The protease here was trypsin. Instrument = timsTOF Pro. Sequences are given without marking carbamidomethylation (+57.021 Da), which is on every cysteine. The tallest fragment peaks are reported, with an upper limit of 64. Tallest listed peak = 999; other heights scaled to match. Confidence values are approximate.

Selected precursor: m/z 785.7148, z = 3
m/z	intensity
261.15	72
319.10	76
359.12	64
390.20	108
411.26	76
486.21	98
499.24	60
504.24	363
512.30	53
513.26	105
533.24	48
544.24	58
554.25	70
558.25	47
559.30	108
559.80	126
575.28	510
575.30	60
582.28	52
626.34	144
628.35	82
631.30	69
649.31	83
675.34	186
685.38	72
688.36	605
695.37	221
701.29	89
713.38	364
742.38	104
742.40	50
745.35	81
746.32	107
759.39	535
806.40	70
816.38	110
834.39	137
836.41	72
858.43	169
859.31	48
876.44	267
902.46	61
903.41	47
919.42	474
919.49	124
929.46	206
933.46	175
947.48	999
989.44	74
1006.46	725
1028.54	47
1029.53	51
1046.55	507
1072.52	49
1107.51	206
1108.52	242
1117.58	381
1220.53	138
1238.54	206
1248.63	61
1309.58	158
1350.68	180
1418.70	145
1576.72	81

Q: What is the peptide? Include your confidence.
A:
1. LPSLTNSYAVAMTSCALANENK (confident, 99%)

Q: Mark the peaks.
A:
ion	m/z
y2	261.15
SCA internal	319.10
y3	390.20
b4	411.26
y4	504.24
b5	512.30
PSLTN internal	513.26
y10++	554.25
y5-NH3	558.25
y5	575.28
b6	626.34
a7	685.38
y6	688.36
b7-H2O	695.37
b7	713.38
y7-NH3	742.38
y7	759.39
b8-H2O	858.43
b8	876.44
y8	919.42
a9	919.49
b9-H2O	929.46
b9	947.48
y9-NH3	989.44
y9	1006.46
b10-H2O	1028.54
b10-NH3	1029.53
b10	1046.55
y10	1107.51
y10 M+1	1108.52
b11	1117.58
y11-H2O	1220.53
y11	1238.54
b12	1248.63
y12	1309.58
b14-H2O	1418.70

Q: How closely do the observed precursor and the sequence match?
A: The theoretical value, m/z 785.7155, yields a relative error of -0.9 ppm.

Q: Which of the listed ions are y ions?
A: y2, y3, y4, y5, y6, y7, y8, y9, y10, y11 and y12.